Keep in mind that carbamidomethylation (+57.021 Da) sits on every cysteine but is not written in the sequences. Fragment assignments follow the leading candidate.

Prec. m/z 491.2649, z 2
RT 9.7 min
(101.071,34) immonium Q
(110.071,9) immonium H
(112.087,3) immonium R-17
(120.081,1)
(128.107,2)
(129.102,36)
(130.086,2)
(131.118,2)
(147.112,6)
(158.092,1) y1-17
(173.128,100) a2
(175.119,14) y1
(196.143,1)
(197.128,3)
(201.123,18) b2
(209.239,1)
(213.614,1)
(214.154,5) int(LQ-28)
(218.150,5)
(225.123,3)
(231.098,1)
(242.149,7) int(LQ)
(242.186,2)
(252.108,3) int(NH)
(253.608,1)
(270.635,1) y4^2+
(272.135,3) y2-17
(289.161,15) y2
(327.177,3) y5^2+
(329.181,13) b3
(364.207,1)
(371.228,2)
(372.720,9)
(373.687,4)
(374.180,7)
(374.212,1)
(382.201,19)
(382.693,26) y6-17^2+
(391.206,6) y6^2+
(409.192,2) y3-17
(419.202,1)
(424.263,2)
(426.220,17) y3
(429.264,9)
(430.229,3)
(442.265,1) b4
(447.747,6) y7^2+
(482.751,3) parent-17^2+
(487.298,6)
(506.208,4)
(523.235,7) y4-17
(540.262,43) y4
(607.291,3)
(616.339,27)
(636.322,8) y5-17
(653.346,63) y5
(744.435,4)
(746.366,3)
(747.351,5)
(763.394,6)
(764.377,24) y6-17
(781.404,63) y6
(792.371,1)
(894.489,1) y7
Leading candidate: SLQLNHNR (99%)
Chemical formula: C40H68N16O13; Precursor error: +0.1 ppm; From protein: Immunoglobulin superfamily containing leucine-rich repeat protein (ISLR, O14498); Protein positions: 150-157; Precursor neutral mass: 980.515 Da

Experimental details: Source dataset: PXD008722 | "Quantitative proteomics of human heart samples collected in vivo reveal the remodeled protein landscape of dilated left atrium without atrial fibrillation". Sample species: Homo sapiens. The sample: material: right atrium biopsy; clinical group: mitral valve regurgitation; fraction: 3. Digestion of the proteins employed trypsin. The fragmentation method was HCD, and the measurements were made on Q Exactive.